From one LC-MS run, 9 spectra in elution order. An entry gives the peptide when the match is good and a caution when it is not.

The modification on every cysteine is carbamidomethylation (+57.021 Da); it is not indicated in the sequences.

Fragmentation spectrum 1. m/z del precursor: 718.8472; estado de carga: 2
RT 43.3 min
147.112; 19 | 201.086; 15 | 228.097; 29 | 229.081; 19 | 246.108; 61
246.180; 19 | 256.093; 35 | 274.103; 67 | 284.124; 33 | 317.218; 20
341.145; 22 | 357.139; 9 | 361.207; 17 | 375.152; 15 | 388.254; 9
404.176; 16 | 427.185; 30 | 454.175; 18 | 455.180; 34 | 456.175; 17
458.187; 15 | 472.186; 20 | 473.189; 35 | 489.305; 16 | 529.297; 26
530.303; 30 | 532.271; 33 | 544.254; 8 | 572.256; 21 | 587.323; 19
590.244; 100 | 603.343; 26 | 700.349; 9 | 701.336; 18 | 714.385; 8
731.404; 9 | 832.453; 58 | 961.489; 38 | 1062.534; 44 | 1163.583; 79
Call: not identified
Precursor neutral mass: 1435.680 Da

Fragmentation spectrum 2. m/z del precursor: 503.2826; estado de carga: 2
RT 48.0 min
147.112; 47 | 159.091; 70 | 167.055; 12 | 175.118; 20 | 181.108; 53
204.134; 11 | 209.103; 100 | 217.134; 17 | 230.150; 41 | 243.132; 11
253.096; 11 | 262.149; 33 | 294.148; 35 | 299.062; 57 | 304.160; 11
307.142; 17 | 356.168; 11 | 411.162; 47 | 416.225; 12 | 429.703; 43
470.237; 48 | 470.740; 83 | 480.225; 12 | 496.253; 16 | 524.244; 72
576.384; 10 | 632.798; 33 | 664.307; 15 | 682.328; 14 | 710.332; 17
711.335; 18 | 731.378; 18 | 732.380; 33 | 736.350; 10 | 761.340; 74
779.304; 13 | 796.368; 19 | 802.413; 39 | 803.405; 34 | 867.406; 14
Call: not identified
Precursor neutral mass: 1004.551 Da

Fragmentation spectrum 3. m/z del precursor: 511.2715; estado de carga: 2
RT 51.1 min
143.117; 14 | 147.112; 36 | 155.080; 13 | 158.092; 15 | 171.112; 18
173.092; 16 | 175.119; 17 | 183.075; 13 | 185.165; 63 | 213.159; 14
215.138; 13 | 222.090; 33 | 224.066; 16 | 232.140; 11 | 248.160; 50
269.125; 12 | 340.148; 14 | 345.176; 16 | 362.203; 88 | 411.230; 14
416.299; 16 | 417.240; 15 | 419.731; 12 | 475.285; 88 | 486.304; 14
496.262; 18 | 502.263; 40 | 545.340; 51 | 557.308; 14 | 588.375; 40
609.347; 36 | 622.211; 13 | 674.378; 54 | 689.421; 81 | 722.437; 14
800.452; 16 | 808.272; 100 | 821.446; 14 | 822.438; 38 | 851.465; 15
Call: EAFEELRK
Posterior probability: 0.85
Mods: none | Precursor neutral mass: 1020.528 Da | Stretches of unproven order: E1-A2, L6-R7
Matched peaks: 147.112 is y(1) | 416.299 is y(3) | 545.340 is y(4) | 674.378 is y(5) | 821.446 is y(6) | 411.230 is y(6)^2 | 183.075 is b(2)-H2O | 173.092 is a(2) | 502.263 is precursor-H2O^2

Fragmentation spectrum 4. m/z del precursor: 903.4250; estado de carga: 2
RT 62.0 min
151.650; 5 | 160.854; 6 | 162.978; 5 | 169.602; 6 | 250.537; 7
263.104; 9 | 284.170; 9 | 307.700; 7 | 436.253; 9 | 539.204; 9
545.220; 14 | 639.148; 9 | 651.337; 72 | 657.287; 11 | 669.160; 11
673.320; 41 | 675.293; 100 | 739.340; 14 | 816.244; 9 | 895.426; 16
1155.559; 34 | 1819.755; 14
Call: unidentified
Precursor neutral mass: 1804.835 Da

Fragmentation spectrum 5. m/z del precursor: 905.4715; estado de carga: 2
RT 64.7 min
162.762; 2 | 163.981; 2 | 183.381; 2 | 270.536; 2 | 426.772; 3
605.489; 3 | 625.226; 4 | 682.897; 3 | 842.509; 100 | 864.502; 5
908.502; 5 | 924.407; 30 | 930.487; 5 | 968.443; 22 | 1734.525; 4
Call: unassigned
Precursor neutral mass: 1808.928 Da

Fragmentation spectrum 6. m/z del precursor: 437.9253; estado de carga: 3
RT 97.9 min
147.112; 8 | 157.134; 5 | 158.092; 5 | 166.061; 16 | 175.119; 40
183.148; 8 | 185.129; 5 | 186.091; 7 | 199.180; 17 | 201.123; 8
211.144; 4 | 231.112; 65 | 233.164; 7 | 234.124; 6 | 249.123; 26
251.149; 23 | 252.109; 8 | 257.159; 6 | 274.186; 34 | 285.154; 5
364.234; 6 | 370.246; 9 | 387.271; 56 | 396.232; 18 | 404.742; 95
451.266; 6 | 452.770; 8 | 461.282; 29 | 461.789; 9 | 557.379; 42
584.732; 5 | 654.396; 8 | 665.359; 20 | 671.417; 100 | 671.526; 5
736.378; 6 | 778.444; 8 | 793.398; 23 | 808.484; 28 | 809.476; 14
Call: none found
Precursor neutral mass: 1310.754 Da

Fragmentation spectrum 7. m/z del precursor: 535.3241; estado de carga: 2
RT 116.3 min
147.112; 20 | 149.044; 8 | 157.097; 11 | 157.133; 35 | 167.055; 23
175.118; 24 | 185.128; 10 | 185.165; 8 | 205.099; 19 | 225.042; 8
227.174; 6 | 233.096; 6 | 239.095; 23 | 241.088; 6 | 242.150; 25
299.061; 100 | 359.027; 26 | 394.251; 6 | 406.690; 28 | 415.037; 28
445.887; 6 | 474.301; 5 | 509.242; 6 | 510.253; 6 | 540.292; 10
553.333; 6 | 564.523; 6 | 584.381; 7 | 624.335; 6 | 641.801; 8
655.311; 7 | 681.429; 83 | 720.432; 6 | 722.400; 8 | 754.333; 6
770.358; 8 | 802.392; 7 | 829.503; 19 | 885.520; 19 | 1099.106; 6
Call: ALGFPPNILK
Posterior probability: 0.85
Mods: none | Precursor neutral mass: 1068.634 Da | Stretches of unproven order: A1-L2, P6-L9
Matched peaks: 147.112 is y(1) | 584.381 is y(5) | 681.429 is y(6) | 885.520 is y(8) | 185.128 is b(2) | 242.150 is b(3) | 157.133 is a(2)

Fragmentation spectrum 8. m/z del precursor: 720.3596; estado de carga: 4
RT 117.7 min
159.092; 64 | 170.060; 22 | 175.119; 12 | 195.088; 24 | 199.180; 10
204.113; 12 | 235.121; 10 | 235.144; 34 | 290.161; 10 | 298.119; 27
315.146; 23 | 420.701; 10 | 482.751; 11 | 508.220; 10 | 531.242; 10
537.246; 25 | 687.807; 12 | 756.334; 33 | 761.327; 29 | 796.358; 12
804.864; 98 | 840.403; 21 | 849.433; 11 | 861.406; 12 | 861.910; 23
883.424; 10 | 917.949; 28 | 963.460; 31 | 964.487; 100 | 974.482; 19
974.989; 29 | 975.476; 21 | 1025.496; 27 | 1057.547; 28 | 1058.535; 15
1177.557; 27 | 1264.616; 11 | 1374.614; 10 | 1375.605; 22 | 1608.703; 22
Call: none found
Precursor neutral mass: 2877.409 Da

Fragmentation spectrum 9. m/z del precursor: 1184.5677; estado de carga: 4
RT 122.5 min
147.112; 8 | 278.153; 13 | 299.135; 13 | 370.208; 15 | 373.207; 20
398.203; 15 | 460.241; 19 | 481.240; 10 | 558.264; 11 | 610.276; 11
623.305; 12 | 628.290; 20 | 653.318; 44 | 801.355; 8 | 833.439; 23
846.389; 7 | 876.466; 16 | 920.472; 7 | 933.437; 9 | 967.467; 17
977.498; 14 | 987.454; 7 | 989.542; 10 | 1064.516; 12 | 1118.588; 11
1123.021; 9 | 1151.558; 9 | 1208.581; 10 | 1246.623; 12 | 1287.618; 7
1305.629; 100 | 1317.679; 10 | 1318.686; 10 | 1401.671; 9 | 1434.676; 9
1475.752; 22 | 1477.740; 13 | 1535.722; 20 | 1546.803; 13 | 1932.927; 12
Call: none found
Precursor neutral mass: 4734.242 Da

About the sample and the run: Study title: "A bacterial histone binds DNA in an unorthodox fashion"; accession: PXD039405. Recorded for this sample: organism: Bdellovibrio bacteriovorus; material: cells; extract: whole cell extract; method: Q Exactive, HCD, 120 min gradient. The sample was digested using trypsin. Peptide fragmentation: HCD.